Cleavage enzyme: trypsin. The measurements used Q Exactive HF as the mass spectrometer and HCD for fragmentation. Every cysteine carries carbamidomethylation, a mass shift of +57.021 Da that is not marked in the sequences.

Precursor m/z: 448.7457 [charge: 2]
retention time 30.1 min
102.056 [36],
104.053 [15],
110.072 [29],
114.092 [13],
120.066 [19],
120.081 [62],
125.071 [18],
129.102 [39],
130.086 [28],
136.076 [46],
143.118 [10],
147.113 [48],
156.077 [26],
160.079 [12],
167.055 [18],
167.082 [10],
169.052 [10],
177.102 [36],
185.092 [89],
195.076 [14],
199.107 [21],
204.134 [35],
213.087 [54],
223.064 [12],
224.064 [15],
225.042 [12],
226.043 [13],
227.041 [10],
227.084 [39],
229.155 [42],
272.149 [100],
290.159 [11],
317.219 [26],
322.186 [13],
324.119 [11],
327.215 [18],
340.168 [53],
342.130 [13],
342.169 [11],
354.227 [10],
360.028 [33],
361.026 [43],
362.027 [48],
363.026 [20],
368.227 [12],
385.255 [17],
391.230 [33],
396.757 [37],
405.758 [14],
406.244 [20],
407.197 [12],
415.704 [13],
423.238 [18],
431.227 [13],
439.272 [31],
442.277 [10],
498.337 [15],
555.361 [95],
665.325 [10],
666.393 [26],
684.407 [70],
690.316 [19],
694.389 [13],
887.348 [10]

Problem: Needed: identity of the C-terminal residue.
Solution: L/I, leucine or isoleucine.

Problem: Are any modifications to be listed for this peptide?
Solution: No reportable modification.

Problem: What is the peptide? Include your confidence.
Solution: DPEGLRPL
Conf.: 0.99

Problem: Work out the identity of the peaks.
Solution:
immonium E	102.056
y(1)-H2O	114.092
a(2)	185.092
b(2)-H2O	195.076
b(2)	213.087
y(2)	229.155
b(3)-H2O	324.119
internal GLR	327.215
b(3)	342.130
y(3)-NH3	368.227
y(3)	385.255
y(7) 2+	391.230
y(4)	498.337
y(5)	555.361
y(6)-H2O	666.393
y(6)	684.407

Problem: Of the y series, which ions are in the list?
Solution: y2, y3, y4, y5, y6 and y7.

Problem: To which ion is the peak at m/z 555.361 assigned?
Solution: It is y(5) at m/z 555.361: the last 5 residues (GLRPL), charge 1+.

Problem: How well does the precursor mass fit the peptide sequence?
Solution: The calculated m/z is 448.7454, so the error is +0.6 ppm.

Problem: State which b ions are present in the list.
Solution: b2 and b3.